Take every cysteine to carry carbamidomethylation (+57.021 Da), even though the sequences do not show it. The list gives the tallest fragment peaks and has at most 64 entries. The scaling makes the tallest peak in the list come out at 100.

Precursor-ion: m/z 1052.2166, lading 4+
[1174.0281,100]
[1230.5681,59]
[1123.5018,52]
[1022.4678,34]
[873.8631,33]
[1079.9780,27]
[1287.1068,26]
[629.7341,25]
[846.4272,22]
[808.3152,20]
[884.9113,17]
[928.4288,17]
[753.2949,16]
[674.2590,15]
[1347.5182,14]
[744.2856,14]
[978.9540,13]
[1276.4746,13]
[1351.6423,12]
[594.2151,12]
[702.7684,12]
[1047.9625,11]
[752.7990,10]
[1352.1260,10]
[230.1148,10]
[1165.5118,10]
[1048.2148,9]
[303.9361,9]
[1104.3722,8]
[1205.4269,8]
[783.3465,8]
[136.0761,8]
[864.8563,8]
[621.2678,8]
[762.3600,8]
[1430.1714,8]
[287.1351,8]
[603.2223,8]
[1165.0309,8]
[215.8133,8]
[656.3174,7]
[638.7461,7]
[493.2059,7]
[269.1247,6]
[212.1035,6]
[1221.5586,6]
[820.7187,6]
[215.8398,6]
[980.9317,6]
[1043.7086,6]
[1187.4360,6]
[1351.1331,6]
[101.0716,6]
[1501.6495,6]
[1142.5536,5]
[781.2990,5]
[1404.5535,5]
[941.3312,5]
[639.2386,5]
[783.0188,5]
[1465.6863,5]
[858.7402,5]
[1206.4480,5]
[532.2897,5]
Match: YGSGQQCCYTAAGTQLLTSDSTSGSTPDRGHDWGAPPYR
Assignment confidence: 99%
Also possible: none
Chemical formula: C176H261N53O64S2; Error: +3.2 ppm; Matched intensity: 73%; Protein match: Sushi domain-containing protein 2 (Susd2, Q9DBX3); Location: 357-395
Fragment matches:
m/z 101.07: immonium Q
m/z 136.08: immonium Y
m/z 212.10: TQ-H2O internal
m/z 230.11: TQ internal
m/z 269.12: GTQ-H2O internal
m/z 287.14: GTQ internal
m/z 493.21: b5
m/z 532.29: y4
m/z 621.27: b6
m/z 656.32: y11²⁺
m/z 753.29: a7
m/z 762.36: y13²⁺
m/z 781.30: b7
m/z 783.02: y22³⁺
m/z 783.35: y22³⁺ M+1
m/z 820.72: y23³⁺
m/z 846.43: y7
m/z 884.91: y16²⁺
m/z 928.43: y17²⁺
m/z 941.33: b8
m/z 978.95: y18²⁺
m/z 1022.47: y19²⁺
m/z 1047.96: p-NH3⁴⁺
m/z 1048.21: p-NH3⁴⁺ M+1
m/z 1079.98: y20²⁺
m/z 1104.37: b9
m/z 1123.50: y21²⁺
m/z 1165.03: y22-H2O²⁺
m/z 1165.51: y22-NH3²⁺
m/z 1174.03: y22²⁺
m/z 1187.44: b10-H2O
m/z 1205.43: b10
m/z 1221.56: y23-H2O²⁺
m/z 1230.57: y23²⁺
m/z 1276.47: b11
m/z 1287.11: y24²⁺
m/z 1347.52: b12
m/z 1351.13: y25²⁺
m/z 1351.64: y25²⁺ M+1
m/z 1404.55: b13
m/z 1430.17: y27²⁺
m/z 1465.69: y28²⁺

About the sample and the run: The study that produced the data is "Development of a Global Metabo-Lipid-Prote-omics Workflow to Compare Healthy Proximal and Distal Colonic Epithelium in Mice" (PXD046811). Species of origin: Mus musculus. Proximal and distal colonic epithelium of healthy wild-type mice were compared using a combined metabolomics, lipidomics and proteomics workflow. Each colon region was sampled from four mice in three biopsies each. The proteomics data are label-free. MTBE/MeOH/NH4Cl extraction; protein pellet lysed in urea, reduced, alkylated, trypsin digested, C18 desalted; nanoLC Q Exactive HF-X, DDA, positive mode. Conditions of this sample: genotype: wild type; health: healthy. Proteins were subjected to digestion with trypsin. Mass spectrometer: Q Exactive HF-X. Fragmentation method: HCD.